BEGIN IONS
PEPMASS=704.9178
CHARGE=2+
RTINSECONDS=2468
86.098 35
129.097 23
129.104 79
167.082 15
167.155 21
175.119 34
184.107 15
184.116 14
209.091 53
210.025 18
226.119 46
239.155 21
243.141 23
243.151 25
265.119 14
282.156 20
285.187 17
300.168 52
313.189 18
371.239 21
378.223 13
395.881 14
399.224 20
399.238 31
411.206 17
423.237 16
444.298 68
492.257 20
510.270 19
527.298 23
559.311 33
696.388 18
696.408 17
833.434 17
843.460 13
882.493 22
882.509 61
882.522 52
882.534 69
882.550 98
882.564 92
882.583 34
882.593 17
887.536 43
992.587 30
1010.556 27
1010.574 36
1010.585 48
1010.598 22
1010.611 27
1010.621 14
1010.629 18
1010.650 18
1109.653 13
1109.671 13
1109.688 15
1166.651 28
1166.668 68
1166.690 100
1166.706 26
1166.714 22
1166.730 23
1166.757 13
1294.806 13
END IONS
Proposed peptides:
1. NKGVQPLLDAVVR (99%)
Modified residues: none | Formula: C62H109N19O18 | Mass error: +0.9 ppm | Matched intensity: 35% | Cleavages seen: 8 of 12 | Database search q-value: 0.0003 | Protein match: Elongation factor G (fusA, A0ABM9GR46) | Protein positions: 278-290 | Precursor neutral mass: 1407.821 Da | Order taken from the database: P6-L8, A10-V12
Annotated peaks: immonium L/I 86.098; y1 175.119; b2-NH3 226.119; b2 243.141; b3-H2O 282.156; b3 300.168; a4 371.239; LDAV internal 399.224; b4 399.238; y4 444.298; b5-NH3 510.270; b5 527.298; y5 559.311; parent-NH3++ 696.408; y8 882.534; y9-H2O 992.587; y9 1010.598; y10 1109.671; y11 1166.690; y12 1294.806

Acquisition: In terms of species, the sample is from Streptomyces globisporus. Conditions of this sample: strain: M1 (rhizosphere isolate); material: mycelium (intracellular proteins); time: 3 days; extract: tryptic/Lys-C peptides of TCA-precipitated protein. The protease here was trypsin. MS/MS acquired on TripleTOF 5600.